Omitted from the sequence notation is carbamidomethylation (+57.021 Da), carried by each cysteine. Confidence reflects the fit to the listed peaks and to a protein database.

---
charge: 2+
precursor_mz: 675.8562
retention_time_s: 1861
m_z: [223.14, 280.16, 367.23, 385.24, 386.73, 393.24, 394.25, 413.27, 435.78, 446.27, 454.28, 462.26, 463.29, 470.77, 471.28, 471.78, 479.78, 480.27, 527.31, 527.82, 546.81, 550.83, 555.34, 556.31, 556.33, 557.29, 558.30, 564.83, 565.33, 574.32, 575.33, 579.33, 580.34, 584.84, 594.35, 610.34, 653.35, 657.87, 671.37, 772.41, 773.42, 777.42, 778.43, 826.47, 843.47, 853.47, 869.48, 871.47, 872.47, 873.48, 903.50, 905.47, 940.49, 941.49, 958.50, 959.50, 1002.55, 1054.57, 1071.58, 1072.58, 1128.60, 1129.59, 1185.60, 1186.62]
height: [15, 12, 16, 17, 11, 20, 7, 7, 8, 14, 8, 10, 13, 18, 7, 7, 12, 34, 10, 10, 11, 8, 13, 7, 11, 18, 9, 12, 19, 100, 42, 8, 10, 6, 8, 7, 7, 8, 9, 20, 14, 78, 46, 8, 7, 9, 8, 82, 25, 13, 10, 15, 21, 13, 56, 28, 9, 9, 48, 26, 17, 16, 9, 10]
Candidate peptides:
- KMSVQPTVSLGGF (0.99)
Calculated monoisotopic mass: 1349.7013 Da; Error: -2.6 ppm; Matched intensity: 72%; Cleavages seen: 9 of 12; Source protein: Nucleophosmin (NPM1, P06748); Measured neutral mass: 1349.698 Da; Stretches of unproven order: K1-V4
Assigned peaks:
y2: 223.14
y3: 280.16
b7 2+: 386.73
y4: 393.24
y4 iso1: 394.25
b4: 446.27
y5-H2O: 462.26
b9 2+: 479.78
y5: 480.27
b5-NH3: 557.29
b11 2+: 564.83
b5: 574.32
b5 iso1: 575.33
y6: 579.33
b6-H2O: 653.35
b6: 671.37
b7: 772.41
y8: 777.42
y8 iso1: 778.43
a8: 843.47
b8-H2O: 853.47
b8: 871.47
b8 iso1: 872.47
y9: 905.47
b9-H2O: 940.49
b9: 958.50
b9 iso1: 959.50
b10-NH3: 1054.57
b10: 1071.58
b10 iso1: 1072.58
b11: 1128.60
b11 iso1: 1129.59
b12: 1185.60

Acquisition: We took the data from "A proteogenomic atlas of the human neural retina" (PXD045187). The sample is from Homo sapiens. Proteogenomic atlas of the healthy human neural retina, combining long-read RNA sequencing, whole-genome sequencing and shotgun proteomics to find novel transcript and protein isoforms. Neural retina from three donors without visual impairment was digested with several proteases to maximise coverage and searched against a custom database of predicted novel open reading frames. Sample details: material: neural retina; clinical group: healthy (no visual impairment). Proteolytic enzyme: chymotrypsin. Instrument = timsTOF Pro 2. Low-resolution MS/MS; allow 0.5 m/z on fragment masses.